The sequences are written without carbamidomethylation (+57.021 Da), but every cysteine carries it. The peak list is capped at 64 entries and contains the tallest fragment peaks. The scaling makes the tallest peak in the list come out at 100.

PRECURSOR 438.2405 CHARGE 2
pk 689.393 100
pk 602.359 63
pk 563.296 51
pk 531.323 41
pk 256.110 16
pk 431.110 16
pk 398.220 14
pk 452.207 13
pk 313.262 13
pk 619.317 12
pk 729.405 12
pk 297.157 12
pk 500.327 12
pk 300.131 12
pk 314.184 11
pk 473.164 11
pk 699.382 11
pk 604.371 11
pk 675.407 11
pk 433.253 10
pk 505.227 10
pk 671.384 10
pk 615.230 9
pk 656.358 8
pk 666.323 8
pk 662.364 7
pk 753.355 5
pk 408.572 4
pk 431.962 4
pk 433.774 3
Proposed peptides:
* WSAVTGVR - 0.90
Modifications: none; Elemental formula: C39H62N12O11; Theoretical neutral mass: 874.4661 Da; Observed mass: 874.466 Da
Peak identities: 256.110 -> b2-H2O; 314.184 -> y3-NH3; 531.323 -> y5; 602.359 -> y6; 671.384 -> y7-H2O; 689.393 -> y7

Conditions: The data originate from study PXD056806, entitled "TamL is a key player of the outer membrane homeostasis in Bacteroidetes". The analysed material came from Flavobacterium johnsoniae. Experimental condition: medium: CYE medium. Digestion: trypsin. For these measurements the instrument was timsTOF Pro.